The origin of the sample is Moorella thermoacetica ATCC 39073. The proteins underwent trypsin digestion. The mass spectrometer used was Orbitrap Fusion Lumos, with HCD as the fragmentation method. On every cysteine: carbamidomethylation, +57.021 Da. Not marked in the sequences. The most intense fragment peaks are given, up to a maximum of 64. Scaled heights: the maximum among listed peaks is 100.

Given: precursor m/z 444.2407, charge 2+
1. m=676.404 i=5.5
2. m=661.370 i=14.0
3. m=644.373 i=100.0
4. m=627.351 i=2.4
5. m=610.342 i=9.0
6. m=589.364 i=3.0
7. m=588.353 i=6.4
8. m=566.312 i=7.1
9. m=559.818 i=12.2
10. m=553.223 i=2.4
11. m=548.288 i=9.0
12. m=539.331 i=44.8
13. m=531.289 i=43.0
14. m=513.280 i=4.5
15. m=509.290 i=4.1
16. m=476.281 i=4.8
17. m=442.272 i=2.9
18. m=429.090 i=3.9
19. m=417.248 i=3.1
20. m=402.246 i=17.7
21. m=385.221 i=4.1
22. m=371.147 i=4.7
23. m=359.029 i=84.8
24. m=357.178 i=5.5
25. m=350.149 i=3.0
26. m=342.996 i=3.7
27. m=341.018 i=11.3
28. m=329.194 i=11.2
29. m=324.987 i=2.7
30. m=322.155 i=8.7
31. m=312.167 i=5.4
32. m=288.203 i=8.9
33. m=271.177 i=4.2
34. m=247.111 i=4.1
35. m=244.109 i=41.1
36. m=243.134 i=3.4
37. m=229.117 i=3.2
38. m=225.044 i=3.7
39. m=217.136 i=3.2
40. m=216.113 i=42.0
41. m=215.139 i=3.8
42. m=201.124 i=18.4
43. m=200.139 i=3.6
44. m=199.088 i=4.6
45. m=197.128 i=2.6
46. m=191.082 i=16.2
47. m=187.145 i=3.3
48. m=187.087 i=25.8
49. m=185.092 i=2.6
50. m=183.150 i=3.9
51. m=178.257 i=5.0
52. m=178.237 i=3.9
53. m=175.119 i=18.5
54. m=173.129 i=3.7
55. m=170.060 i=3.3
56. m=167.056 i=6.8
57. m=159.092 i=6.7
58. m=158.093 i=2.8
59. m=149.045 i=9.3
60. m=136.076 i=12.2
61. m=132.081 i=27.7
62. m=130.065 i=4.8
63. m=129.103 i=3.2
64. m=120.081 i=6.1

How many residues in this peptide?
7 amino acid residues.

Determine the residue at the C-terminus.
R, that is, arginine.

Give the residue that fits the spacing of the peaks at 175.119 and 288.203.
With a residue mass of 113.084, leucine or isoleucine (L/I) matches the gap of 113.084.

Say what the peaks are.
[(175.119, "y1"), (288.203, "y2"), (402.246, "y3"), (531.289, "y4"), (644.373, "y5"), (244.109, "b2"), (158.093, "y1-NH3"), (271.177, "y2-NH3"), (385.221, "y3-NH3"), (513.280, "y4-H2O"), (627.351, "y5-NH3"), (216.113, "a2"), (329.194, "a3"), (215.139, "int(LE-CO)"), (243.134, "int(LE)"), (357.178, "int(LEN)"), (159.092, "imm. W")]

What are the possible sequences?
GWLENIR
Match probability: 99%

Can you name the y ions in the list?
y1, y2, y3, y4 and y5.

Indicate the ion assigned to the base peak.
m/z 644.373 is assigned as y5, that is, the last 5 residues (LENIR), charge 1+.

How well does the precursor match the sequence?
The mass error is +0.8 ppm, as the calculated m/z is 444.2403.